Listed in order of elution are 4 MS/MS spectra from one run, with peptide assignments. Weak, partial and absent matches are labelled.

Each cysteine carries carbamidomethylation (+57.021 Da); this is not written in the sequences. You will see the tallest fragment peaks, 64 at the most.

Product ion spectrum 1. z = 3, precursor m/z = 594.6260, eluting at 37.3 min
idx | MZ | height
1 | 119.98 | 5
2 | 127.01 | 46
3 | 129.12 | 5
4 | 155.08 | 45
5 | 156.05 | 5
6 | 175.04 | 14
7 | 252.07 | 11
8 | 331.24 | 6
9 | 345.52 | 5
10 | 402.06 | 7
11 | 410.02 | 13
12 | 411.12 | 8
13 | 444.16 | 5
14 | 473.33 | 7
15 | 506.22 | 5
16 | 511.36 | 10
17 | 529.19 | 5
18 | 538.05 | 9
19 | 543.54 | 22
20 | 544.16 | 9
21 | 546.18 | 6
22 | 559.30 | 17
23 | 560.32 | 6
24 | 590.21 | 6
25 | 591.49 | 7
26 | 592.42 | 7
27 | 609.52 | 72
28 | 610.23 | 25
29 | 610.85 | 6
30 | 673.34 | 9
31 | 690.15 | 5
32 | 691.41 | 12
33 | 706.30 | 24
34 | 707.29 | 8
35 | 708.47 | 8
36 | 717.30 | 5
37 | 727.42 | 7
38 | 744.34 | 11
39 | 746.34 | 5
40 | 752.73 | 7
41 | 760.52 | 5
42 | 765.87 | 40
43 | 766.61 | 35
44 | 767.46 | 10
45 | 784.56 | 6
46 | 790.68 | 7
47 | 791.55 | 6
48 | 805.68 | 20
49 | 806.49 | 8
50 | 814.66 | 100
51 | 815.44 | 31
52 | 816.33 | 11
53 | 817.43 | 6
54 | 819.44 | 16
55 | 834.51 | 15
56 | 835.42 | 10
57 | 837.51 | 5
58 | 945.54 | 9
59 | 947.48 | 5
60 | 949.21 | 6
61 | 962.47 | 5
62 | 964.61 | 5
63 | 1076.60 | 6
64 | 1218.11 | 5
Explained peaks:
ion	m/z
y1	175.04
y3	331.24
y5	559.30
y6	706.30
y7	834.51
b6	590.21
b7	691.41
b8	819.44
b8 2+	410.02
b10	1076.60
y8-H2O	945.54
y8-H2O 2+	473.33
b7-H2O	673.34
a1	129.12
immonium F	119.98
y5 isotope	560.32
y6 isotope	707.29
y7 isotope	835.42
Leading candidate: RTSMGGTQQ(+0.98)QFVEGVR (0.45); RTSMGGTQQQ(+0.98)FVEGVR (0.40); RTSMGGTQQQFVEGVR with an M+1 precursor (0.10)
Taxon: Homo sapiens

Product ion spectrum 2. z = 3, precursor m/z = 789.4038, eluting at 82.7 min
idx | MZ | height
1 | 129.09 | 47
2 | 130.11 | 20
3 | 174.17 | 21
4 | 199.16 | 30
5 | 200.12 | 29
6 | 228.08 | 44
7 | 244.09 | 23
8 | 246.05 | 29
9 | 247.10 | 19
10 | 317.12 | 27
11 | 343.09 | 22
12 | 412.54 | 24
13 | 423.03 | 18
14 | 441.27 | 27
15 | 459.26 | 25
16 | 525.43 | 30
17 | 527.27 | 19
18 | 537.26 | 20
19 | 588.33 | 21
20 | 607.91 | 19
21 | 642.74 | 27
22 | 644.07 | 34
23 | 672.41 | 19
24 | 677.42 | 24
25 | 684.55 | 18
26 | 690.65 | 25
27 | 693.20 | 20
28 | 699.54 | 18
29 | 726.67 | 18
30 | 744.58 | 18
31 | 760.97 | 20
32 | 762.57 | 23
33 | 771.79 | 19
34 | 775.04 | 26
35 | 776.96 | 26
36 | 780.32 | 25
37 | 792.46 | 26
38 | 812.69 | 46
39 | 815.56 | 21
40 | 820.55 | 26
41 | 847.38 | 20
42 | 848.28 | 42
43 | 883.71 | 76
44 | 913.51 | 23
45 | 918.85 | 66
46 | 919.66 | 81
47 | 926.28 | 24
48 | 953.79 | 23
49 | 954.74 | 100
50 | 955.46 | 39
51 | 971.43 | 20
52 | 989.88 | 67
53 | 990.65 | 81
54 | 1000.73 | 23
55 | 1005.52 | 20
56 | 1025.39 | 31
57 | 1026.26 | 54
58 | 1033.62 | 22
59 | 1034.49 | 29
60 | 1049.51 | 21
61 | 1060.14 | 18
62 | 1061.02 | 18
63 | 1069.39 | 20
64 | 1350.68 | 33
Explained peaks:
ion	m/z
y3	423.03
y5	537.26
y7	780.32
y12 2+	684.55
y14 2+	776.96
y15 2+	812.69
y16 2+	848.28
y17 2+	883.71
y18 2+	918.85
y19 2+	954.74
y20 2+	989.88
y21 2+	1025.39
y22 2+	1061.02
b3	246.05
b4	317.12
b6	459.26
b9	672.41
y1-H2O	129.09
b3-H2O	228.08
b6-H2O or y8 2+	441.27
Leading candidate: SSAAAAAAAAAGQIHHVTQN(+0.98)GGLYK (0.90)
PTMs: deamidation on N20; Chemical formula: C101H160N32O34; Calculated mass: 2365.1775 Da; Taxon: Homo sapiens; Stretches of unproven order: S1-A3, G12-Q13, I14-T18, Q19-N20, L23-K25

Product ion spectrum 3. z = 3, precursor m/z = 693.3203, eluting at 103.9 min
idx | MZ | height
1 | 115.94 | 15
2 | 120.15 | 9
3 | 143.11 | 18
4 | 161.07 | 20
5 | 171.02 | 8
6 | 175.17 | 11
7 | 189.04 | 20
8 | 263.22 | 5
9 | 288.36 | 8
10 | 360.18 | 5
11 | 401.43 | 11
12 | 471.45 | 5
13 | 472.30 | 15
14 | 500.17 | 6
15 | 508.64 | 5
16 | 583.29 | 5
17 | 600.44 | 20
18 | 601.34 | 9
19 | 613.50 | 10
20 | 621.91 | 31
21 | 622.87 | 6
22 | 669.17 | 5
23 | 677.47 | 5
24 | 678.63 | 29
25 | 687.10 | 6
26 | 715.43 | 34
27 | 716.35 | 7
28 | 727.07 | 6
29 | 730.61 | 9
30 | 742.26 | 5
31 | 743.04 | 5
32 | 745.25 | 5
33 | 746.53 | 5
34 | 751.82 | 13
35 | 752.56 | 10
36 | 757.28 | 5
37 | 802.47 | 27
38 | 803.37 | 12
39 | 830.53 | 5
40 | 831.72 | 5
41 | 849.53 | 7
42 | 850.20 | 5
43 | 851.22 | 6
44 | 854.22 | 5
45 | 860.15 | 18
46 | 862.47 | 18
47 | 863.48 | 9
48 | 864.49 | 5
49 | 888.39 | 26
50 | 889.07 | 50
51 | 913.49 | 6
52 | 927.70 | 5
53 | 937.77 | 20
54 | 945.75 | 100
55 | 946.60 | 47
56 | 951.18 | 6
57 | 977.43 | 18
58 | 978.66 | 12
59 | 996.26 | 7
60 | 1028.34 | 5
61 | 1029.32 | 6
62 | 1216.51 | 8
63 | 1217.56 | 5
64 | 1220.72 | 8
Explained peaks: -
Leading candidate: no confident match

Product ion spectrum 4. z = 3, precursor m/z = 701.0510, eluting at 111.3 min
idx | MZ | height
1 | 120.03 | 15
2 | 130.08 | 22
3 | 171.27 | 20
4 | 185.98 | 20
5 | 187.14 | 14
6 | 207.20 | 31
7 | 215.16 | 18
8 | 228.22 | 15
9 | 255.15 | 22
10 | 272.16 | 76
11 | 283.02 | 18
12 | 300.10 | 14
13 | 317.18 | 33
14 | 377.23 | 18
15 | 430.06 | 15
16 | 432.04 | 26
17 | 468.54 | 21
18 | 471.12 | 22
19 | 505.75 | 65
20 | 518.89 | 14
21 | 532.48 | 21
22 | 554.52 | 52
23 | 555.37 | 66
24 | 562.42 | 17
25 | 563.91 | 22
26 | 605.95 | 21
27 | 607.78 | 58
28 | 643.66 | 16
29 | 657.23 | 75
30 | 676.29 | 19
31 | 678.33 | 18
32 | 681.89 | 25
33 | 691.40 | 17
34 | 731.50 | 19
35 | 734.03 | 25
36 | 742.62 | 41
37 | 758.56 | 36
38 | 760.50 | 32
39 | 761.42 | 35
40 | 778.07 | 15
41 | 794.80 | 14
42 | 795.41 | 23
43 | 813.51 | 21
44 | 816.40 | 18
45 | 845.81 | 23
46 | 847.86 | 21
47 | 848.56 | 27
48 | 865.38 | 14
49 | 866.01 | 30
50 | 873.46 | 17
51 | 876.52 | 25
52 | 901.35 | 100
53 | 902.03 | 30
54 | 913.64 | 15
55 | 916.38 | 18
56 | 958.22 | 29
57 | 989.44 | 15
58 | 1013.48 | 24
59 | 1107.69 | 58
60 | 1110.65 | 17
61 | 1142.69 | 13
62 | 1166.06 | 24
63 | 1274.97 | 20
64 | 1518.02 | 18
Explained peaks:
ion	m/z
y3	317.18
y4	430.06
y9 2+	505.75
y10 2+	555.37
y14 2+	816.40
y15 2+	866.01
y16 2+	901.35
y17 2+	958.22
b2	300.10
y1-NH3	130.08
b13-H2O 2+	778.07
a2	272.16
Leading candidate: WLAVDYEN(+0.98)VRPDIVLLGK (0.95)
PTMs: deamidation on N8; Chemical formula: C98H153N23O28; Calculated mass: 2100.1255 Da; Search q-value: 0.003; Taxon: Homo sapiens; Stretches of unproven order: D5-N8, R10-V14, L16-K18

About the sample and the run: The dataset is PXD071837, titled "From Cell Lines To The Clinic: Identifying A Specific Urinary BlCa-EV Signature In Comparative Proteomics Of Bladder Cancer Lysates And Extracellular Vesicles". The sample was sourced from Homo sapiens. Cleaved with trypsin. Spectra from Orbitrap Eclipse, fragmentation method HCD. Low-resolution MS/MS; allow 0.5 m/z on fragment masses.